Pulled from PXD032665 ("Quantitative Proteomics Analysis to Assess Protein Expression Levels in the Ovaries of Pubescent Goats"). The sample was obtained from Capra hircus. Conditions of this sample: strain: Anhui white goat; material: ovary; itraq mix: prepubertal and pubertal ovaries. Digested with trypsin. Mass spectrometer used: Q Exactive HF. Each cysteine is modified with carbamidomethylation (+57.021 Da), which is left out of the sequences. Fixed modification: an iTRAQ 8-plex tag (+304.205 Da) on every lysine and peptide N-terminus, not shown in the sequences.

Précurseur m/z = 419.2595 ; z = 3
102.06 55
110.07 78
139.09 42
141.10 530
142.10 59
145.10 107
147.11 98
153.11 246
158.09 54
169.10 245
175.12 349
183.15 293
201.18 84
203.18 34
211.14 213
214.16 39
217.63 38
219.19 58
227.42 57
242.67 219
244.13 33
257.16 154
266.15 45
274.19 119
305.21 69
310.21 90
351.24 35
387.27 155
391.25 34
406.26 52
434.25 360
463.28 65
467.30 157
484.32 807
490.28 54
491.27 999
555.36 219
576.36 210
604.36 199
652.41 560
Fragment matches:
m/z 175.12: y1
m/z 274.19: y2
m/z 387.27: y3
m/z 484.32: y4
m/z 242.67: y4²⁺
m/z 555.36: y5
m/z 652.41: y6
m/z 434.25: b1
m/z 491.27: b2
m/z 604.36: b3
m/z 158.09: y1-NH3
m/z 257.16: y2-NH3
m/z 467.30: y4-NH3
m/z 406.26: a1
m/z 463.28: a2
m/z 576.36: a3
m/z 141.10: int PA-CO
m/z 169.10: int PA
m/z 183.15: int LP-CO
m/z 211.14: int LP
m/z 266.15: int PAP
m/z 310.21: int PIV
m/z 102.06: imm(E)
Likeliest peptide: EGLPAPIVR, probability 0.99
Molecular formula: C50[13C]7H98N15[15N]O15 | Calculated monoisotopic mass: 1254.7603 Da | Share of listed intensity explained: 84% | Precursor neutral mass: 1254.757 Da | Termini: one end was not made by the enzyme | Residues whose order the peaks leave open: none